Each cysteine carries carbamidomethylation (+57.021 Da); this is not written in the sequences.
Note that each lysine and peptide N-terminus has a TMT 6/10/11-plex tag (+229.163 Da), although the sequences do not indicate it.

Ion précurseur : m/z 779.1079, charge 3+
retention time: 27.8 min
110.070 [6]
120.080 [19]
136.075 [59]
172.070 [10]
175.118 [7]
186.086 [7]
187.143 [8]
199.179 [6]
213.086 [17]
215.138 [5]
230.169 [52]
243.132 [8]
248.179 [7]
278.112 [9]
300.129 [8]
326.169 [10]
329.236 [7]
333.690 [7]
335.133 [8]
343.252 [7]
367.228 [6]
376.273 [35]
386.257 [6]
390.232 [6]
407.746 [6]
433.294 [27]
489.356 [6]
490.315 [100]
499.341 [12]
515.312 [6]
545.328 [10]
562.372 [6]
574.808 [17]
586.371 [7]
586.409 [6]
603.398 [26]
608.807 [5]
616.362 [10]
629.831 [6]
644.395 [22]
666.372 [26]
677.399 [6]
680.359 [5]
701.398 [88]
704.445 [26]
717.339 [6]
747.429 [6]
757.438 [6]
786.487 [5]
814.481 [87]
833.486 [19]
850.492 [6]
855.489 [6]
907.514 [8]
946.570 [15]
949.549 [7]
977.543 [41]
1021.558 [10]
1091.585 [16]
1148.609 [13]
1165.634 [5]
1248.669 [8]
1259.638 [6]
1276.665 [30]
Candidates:
1) VGLSDLYNGQILETIGGK: near certain
Mods: only the fixed ones
Theoretical neutral mass: 2334.3201 Da
Explained intensity: 73%
Cleavages seen: 17 of 17
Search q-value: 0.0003
Peak labels: 376.27 = y1, 433.29 = y2, 490.32 = y3, 603.40 = y4, 704.45 = y5, 833.49 = y6, 946.57 = y7, 329.24 = b1, 386.26 = b2, 499.34 = b3, 586.37 = b4, 701.40 = b5, 814.48 = b6, 977.54 = b7, 1091.59 = b8, 1148.61 = b9, 1276.67 = b10, 1259.64 = b10-17, 786.49 = a6, 949.55 = a7, 1248.67 = a10, 172.07 = internal NG, 186.09 = internal GQ, 187.14 = internal TI-28, 215.14 = internal TI, 243.13 = internal LE, 278.11 = internal YN, 300.13 = internal NGQ, 335.13 = internal YNG, 136.08 = imm(Y), 230.17 = whole tag

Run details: The protease used was trypsin. Fragmentation method: HCD.